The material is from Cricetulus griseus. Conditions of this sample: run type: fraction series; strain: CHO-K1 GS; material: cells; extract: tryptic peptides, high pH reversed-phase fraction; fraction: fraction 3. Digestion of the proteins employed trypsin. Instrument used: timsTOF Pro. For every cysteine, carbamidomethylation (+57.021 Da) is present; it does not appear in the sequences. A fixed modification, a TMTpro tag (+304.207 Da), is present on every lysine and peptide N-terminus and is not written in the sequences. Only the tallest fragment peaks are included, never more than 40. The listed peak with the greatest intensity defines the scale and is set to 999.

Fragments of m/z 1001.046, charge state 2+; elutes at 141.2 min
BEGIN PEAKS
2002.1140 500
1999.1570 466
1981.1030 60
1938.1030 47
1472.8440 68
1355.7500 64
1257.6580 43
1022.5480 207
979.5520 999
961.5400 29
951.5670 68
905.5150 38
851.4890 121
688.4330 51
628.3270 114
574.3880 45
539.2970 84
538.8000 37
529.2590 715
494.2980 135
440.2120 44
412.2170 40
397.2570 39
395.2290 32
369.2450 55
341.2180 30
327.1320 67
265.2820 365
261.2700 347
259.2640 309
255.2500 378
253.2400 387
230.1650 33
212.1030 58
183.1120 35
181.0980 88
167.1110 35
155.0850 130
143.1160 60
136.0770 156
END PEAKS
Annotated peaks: y6 (529.2590) | y7 (628.3270) | y11 (1022.5480) | b3 (574.3880) | b4 (688.4330) | b5 (851.4890) | b6 (979.5520) | b11 (1472.8440) | b6-H2O (961.5400) | b9-NH3 (1257.6580) | b10-H2O (1355.7500) | int. PGG (212.1030) | int. PGGD (327.1320) | int. PPTV (395.2290) | int. PGGDL (440.2120) | int. PPTVV (494.2980) | immonium Y (136.0770)
Match: VGINYQPPTVVPGGDLA, probability 90%
Formula: C85[13C]7H146N20[15N]2O27
Matched intensity: 45%
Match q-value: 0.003
Neutral mass: 2000.077 Da
Specificity: one end was not made by the enzyme
Order taken from the database: V1-I3, P7-V10, P12-A17